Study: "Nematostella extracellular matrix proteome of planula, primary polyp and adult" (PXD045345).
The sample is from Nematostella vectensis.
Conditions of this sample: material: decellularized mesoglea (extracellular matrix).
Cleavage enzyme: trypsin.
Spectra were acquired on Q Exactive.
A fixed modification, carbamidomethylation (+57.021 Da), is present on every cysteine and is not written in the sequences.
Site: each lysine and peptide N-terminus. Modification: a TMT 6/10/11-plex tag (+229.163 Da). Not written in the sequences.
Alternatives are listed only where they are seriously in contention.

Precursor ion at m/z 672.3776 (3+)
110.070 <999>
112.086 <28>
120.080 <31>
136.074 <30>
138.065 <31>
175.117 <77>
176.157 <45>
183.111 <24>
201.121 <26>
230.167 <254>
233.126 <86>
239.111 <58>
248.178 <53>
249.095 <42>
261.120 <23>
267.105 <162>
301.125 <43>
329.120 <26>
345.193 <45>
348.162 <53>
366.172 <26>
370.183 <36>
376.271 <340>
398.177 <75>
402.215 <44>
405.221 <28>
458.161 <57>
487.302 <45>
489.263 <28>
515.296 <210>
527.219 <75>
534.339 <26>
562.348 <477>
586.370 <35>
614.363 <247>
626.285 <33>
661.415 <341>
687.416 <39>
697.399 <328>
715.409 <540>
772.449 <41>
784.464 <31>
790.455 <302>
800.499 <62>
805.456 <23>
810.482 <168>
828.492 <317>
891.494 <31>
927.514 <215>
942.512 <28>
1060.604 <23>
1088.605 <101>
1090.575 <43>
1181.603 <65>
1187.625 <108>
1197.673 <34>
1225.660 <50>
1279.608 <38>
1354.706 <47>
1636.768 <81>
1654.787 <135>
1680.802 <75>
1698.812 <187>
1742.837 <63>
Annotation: imm. H = 110.070; imm. Y = 136.074; int(VT-18) = 183.111; int(VT) = 201.121; intact tag = 230.167; int(PY-28) = 233.126; int(HE-28) = 239.111; int(HE-18) = 249.095; int(PY) = 261.120; int(HE) = 267.105; int(YH) = 301.125; b1 = 345.193; int(HEV-18) = 348.162; int(HEV) = 366.172; y1 = 376.271; int(PYH) = 398.177; b2 = 402.215; a3 = 487.302; b3 = 515.296; int(PYHE) = 527.219; y2 = 562.348; a4 = 586.370; b4 = 614.363; int(PYHEV) = 626.285; y3 = 661.415; a5 = 687.416; b5-18 = 697.399; b5 = 715.409; y4-18 = 772.449; y4 = 790.455; a6 = 800.499; b6-18 = 810.482; b6 = 828.492; y5 = 927.514; a8 = 1060.604; b8 = 1088.605; y6 = 1090.575; y7 = 1187.625; a9 = 1197.673; b9 = 1225.660; b10 = 1354.706
Leading candidate: DGLVTIPYHEVWK 99%
PTMs: only the fixed ones
Precursor mass error: -9.1 ppm
Share of listed intensity explained: 84%
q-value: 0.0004
Protein: Cholesterol 24-hydroxylase (NEMVEDRAFT_v1g180149, A7RNE6)
Protein's organism: Nematostella vectensis
Stretches of unproven order: none